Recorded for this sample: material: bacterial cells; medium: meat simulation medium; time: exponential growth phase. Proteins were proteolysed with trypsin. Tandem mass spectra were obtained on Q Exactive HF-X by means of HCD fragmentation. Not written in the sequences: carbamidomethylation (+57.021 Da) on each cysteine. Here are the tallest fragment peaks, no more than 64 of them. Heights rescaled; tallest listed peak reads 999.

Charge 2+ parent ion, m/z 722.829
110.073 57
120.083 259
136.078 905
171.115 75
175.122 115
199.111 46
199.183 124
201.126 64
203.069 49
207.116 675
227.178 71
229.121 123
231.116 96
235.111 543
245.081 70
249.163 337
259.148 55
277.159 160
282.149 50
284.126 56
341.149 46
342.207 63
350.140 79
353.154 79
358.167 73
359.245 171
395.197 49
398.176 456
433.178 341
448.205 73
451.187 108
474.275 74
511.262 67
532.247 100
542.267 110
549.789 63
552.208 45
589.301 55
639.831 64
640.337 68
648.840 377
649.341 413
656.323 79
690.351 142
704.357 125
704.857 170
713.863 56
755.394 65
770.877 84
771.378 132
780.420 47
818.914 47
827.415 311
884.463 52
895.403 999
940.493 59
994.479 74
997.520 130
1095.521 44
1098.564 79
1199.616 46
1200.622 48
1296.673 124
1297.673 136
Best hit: SDFTVPFVCGCR - high, 99%
Modifications: only the fixed ones | Intensity explained: 23% | Bond coverage: 6 of 11 | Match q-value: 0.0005 | Organism: Carnobacterium divergens
Explained peaks:
110.073 57 unknown
120.083 259 Imm-F
136.078 905 unknown
171.115 75 unknown
175.122 115 y1
199.111 46 unknown
199.183 124 unknown
201.126 64 unknown
203.069 49 b2
207.116 675 unknown
227.178 71 unknown
229.121 123 unknown
231.116 96 unknown
235.111 543 unknown
245.081 70 unknown
249.163 337 unknown
259.148 55 unknown
277.159 160 unknown
282.149 50 unknown
284.126 56 unknown
341.149 46 unknown
342.207 63 unknown
350.140 79 b3
353.154 79 unknown
358.167 73 unknown
359.245 171 unknown
395.197 49 unknown
398.176 456 unknown
433.178 341 b4-18
448.205 73 y7^2+
451.187 108 b4
474.275 74 unknown
511.262 67 unknown
532.247 100 b5-18
542.267 110 unknown
549.789 63 unknown
552.208 45 y4
589.301 55 unknown
639.831 64 unknown
640.337 68 unknown
648.840 377 unknown
649.341 413 unknown
656.323 79 unknown
690.351 142 unknown
704.357 125 unknown
704.857 170 unknown
713.863 56 unknown
755.394 65 unknown
770.877 84 unknown
771.378 132 unknown
780.420 47 unknown
818.914 47 unknown
827.415 311 unknown
884.463 52 unknown
895.403 999 y7
940.493 59 unknown
994.479 74 y8
997.520 130 unknown
1095.521 44 y9
1098.564 79 unknown
1199.616 46 unknown
1200.622 48 unknown
1296.673 124 unknown
1297.673 136 unknown
Likely co-fragmented peptide: SFYILDEPTTGLHTDDIAR [z=3] - b2 235.111, y3 359.245, b3 398.176, y4 474.275, b4 511.262, y5 589.301, y6 690.351, y7 827.415, y8 940.493, y9 997.520, y10 1098.564, y11 1199.616, y12 1296.673